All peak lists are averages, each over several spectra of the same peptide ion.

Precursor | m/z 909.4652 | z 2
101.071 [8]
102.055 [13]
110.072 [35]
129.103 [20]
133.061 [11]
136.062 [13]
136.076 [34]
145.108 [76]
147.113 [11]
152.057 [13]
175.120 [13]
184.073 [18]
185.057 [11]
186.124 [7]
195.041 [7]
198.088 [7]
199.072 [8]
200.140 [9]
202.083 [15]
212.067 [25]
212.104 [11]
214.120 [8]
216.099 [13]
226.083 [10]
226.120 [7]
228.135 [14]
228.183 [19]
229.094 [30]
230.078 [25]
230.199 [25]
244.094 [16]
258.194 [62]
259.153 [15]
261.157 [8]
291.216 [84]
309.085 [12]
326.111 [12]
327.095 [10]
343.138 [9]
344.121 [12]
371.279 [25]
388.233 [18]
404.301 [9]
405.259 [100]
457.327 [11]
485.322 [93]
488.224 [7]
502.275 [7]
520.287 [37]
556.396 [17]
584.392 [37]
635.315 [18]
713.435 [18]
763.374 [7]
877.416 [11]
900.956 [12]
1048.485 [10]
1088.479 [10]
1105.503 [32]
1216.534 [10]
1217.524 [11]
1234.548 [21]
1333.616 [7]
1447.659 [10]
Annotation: y1 291.216; y2 405.259; y3 520.287; y4 635.315; y5 763.374; y6 877.416; y8 1048.485; y9 1105.503; y10 1234.548; y11 1333.616; y12 1447.659; b1 258.194; b2 371.279; b3 485.322; b4 584.392; b5 713.435; y2-17 388.233; y3-18 502.275; y9-17 1088.479; y10-18 1216.534; y10-17 1217.524; a1 230.199; a3 457.327; a4 556.396; parent-17(2+) 900.956; int NV-28 186.124; int IN-28 200.140; int DN-28 202.083; int NV 214.120; int QD-28 216.099; int IN 228.135; int NN 229.094; int DN 230.078; int QD 244.094; int GGNN 343.138; immonium Q 101.071; immonium E 102.055; whole tag 145.108
Peptide: (+144.10)-LINVEGGNNQDDNK(+144.10), 99%
Modifications: an iTRAQ 4-plex tag on the N-terminus and an iTRAQ 4-plex tag on K14 | Calculated monoisotopic mass: 1816.9159 Da

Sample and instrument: Origin (species): Plasmodium falciparum. Fragmentation was carried out by HCD.